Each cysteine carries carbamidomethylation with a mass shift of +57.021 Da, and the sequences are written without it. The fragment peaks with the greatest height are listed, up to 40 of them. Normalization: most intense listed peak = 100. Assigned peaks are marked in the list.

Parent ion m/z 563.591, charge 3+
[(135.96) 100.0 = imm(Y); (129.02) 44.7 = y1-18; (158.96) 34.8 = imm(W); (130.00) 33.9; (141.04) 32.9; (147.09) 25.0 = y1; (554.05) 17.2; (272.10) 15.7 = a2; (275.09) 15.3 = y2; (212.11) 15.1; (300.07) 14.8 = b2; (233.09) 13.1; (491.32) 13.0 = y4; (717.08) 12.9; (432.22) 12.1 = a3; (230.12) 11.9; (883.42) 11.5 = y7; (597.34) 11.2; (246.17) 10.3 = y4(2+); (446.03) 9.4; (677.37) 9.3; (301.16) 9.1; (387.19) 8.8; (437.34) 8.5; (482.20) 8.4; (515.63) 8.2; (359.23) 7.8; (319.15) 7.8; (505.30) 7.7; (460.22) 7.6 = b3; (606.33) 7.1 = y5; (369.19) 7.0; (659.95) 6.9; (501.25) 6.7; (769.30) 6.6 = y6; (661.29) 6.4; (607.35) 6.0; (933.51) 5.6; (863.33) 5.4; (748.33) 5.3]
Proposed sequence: LWCGTTSNYDTDKK 99%
Molecular formula: C72H109N19O26S
Monoisotopic mass: 1687.7512 Da
Bonds covered: 8 of 13
Source protein: Matrix metalloproteinase-9 (mmp9, Q7T317)

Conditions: Origin (species): Danio rerio. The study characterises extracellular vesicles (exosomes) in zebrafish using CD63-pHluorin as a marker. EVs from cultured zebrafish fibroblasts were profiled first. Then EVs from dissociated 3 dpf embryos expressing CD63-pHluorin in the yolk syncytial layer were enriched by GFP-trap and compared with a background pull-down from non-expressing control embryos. Enzyme used for proteolysis: trypsin. The instrument in this experiment was LTQ Orbitrap; ions were fragmented by HCD. Fragment m/z values are accurate only to about 0.5.